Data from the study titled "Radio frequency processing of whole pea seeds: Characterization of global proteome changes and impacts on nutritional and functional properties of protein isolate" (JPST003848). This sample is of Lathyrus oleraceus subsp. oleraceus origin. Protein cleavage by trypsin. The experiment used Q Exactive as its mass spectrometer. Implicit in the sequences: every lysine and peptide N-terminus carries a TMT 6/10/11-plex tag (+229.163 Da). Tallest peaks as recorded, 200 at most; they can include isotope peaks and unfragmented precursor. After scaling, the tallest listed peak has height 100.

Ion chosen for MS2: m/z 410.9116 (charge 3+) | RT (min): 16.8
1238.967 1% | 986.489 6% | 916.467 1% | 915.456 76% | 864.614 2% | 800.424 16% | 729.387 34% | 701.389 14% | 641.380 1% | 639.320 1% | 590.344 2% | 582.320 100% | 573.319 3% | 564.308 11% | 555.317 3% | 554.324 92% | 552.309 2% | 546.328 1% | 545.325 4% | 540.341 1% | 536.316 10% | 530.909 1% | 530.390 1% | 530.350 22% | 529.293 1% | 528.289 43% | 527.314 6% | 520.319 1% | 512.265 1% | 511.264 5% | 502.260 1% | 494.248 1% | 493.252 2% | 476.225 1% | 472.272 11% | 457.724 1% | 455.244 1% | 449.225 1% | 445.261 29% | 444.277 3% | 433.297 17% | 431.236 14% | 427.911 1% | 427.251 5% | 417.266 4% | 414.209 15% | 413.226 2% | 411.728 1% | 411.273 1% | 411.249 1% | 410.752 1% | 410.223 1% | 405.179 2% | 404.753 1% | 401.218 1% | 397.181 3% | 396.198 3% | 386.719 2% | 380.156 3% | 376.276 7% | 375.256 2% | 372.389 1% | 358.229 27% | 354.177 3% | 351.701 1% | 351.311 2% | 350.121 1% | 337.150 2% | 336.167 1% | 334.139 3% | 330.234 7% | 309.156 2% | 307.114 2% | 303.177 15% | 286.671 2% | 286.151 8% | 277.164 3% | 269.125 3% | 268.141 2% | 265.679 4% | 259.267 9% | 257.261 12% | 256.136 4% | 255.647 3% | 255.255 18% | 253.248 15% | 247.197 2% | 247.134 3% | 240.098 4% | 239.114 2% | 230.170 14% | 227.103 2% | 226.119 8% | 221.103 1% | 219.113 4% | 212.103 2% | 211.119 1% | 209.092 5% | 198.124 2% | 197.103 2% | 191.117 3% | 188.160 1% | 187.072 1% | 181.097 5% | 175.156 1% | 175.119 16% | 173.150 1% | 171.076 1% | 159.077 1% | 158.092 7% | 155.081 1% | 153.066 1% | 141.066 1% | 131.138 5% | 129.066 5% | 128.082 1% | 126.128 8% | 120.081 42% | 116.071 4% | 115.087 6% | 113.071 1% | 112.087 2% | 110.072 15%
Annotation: 376.28 y1; 433.30 y2; 530.35 y3; 265.68 y3(2+); 358.23 b1; 472.27 b2; 573.32 b3; 641.38 y4-NH3; 455.24 b2-NH3; 330.23 a1; 444.28 a2; 545.33 a3; 230.17 tag ion; 126.13 reporter ion; 131.14 reporter ion; 546.33 a3 isotope
Peptide: QNTQPGK
Confidence: fairly confident, 90%
Modifications: only the fixed ones
Chemical formula: C47[13C]8H93N13[15N]2O16
Calculated mass: 1229.7134 Da
Error: -0.3 ppm
Matched intensity: 15%
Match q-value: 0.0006
Source protein: Glucose and ribitol dehydrogenase (KIW84_064039, A0A9D5A5M3)
Location: 117-123
Organism: Pisum sativum
Neutral mass: 1229.713 Da
Order not shown by the fragments: none
Another precursor seems to contribute: QSHFADAQPQQR (4+), giving 175.12 y1; 303.18 y2; 431.24 y3; 445.26 b2; 528.29 y4; 582.32 b3; 729.39 b4; 800.42 b5; 915.46 b6; 986.49 b7